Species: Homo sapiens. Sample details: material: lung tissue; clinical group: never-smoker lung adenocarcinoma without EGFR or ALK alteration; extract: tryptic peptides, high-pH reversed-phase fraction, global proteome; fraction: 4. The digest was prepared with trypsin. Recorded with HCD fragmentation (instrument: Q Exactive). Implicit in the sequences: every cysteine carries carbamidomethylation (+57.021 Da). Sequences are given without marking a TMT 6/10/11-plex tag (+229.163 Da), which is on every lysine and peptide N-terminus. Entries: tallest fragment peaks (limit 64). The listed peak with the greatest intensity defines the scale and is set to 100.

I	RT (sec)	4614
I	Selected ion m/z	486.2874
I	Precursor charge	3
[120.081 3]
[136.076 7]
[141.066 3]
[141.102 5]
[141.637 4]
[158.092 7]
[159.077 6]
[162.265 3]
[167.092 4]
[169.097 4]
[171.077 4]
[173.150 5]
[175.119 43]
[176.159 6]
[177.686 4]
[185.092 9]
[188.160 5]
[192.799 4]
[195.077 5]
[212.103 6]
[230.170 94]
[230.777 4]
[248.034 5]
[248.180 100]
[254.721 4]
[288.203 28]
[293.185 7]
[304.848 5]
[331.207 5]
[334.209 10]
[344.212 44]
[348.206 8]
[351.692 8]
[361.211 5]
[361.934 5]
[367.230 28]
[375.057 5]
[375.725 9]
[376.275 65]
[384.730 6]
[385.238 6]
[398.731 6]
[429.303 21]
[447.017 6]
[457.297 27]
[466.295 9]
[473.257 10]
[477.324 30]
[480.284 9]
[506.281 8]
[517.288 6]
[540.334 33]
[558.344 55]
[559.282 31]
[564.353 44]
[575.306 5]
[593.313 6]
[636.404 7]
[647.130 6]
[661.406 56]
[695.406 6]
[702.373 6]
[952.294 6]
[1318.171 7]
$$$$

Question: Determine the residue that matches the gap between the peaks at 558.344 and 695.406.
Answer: The gap comes to 137.062. The residue that fits is histidine (H), residue mass 137.059.

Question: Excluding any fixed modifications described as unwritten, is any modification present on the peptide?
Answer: Modifications to report: none.

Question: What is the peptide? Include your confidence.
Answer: NITHTPSTK 99%

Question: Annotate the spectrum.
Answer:
ion	m/z
y1+	376.275
y2+	477.324
y3+	564.353
y4+	661.406
y4++	331.207
b1+	344.212
b2+	457.297
b3+	558.344
b4+	695.406
b4++	348.206
b5++	398.731
b3-H2O+	540.334
a2+	429.303
prec-H2O+++	480.284
internal PS	185.092
tag ion	230.170

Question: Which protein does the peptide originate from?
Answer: CAP-Gly domain-containing linker protein 4 (CLIP4, Q8N3C7), residues 358 to 366.

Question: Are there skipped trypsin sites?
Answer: None were missed.

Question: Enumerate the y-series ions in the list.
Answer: y1, y2, y3 and y4.

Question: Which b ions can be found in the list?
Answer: b1, b2, b3, b4 and b5.